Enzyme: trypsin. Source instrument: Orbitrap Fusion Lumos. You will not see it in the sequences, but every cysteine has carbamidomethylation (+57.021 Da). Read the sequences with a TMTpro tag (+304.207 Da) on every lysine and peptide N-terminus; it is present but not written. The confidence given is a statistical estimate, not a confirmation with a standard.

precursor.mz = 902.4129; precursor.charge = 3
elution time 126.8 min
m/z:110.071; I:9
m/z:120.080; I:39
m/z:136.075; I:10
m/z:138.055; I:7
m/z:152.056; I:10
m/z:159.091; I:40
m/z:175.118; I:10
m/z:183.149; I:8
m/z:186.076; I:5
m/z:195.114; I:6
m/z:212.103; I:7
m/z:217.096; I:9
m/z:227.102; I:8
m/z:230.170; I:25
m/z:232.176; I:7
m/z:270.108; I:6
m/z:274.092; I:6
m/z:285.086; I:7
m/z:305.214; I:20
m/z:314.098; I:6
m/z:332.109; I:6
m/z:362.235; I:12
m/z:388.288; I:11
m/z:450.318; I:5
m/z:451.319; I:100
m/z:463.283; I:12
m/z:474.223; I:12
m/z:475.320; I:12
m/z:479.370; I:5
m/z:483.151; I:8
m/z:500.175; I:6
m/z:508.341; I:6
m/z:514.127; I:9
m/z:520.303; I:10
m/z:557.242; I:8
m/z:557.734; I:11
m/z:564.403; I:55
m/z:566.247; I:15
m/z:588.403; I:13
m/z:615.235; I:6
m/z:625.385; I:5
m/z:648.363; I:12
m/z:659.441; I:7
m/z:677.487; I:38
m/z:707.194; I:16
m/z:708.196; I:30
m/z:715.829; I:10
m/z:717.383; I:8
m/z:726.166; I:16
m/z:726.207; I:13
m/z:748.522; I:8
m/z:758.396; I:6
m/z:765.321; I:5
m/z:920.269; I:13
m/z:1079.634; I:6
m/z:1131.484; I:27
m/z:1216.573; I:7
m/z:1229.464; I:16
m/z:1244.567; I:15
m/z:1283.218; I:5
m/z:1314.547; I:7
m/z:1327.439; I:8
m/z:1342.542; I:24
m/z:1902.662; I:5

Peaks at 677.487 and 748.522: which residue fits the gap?
Taking the difference yields 71.035, in agreement with alanine (A), residue mass 71.037.

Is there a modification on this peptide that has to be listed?
Yes, it bears phosphorylation on S5 and phosphorylation on S8.

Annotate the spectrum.
451.319 -> y1 +K, 564.403 -> y2 +I, 677.487 -> y3 +L, 748.522 -> y4 +A, 1079.634 -> y7 +DDT, 362.235 -> b1 +G, 463.283 -> b2 +T, 520.303 -> b3 +G, 648.363 -> b4 +Q, 1327.439 -> b9, 717.383 -> b5-H3PO4, 1229.464 -> b9-H3PO4, 1342.542 -> b10-H3PO4, 314.098 -> int. DDT-H2O, 332.109 -> int. DDT, 159.091 -> immonium W, 305.214 -> whole tag

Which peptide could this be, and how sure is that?
GTGQS[Phospho]DDS[Phospho]DIWDDTALIK
Certainty: 99%
Could also be: none close

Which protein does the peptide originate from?
Survival motor neuron protein (Smn1, P97801), residues 21 to 38.

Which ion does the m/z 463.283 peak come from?
The peak at m/z 463.283 is b2: the first 2 residues (GT), charge 1+.

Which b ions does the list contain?
b1, b2, b3, b4 and b9.

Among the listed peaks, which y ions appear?
y1, y2, y3, y4 and y7.